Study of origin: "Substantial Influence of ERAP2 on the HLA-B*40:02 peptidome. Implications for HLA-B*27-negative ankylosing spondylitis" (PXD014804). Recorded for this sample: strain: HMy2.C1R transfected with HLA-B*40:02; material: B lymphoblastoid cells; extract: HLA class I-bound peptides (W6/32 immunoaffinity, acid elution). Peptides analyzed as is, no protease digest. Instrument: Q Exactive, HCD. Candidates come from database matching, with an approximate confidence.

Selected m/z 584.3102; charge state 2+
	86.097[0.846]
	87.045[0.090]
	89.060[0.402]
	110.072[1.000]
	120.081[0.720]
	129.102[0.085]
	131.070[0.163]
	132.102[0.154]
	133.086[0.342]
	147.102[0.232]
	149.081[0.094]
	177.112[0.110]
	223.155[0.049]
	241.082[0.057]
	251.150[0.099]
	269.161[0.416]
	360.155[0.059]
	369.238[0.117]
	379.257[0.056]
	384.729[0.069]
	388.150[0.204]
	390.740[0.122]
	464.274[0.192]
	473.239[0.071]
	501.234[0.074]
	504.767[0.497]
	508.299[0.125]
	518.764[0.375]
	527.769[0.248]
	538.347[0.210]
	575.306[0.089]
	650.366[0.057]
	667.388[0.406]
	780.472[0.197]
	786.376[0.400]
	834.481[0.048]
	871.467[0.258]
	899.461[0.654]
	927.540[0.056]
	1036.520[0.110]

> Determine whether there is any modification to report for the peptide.
Yes, the peptide carries cyclisation to pyroglutamate on the N-terminus.

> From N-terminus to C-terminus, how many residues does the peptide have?
The peptide has 9 residues.

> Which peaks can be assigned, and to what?
y1 +L at 132.102; y2 +H at 269.161; y4 +RI at 538.347; y5 +E at 667.388; y6 +L at 780.472; y6^2+ at 390.740; y7 +F at 927.540; y7^2+ at 464.274; b2 +[Gln->pyro-Glu]-QE at 241.082; b3 +F at 388.150; b4 +L at 501.234; b6 +ER at 786.376; b7 +I at 899.461; b8 +H at 1036.520; b8^2+ at 518.764; y2-H2O at 251.150; y5-NH3 at 650.366; a3 at 360.155; a4 at 473.239; a7 at 871.467; precursor-H2O^2+ at 575.306; immonium L/I at 86.097; immonium H at 110.072; immonium F at 120.081

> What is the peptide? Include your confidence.
[Gln->pyro-Glu]-QEFLERIHL, 99%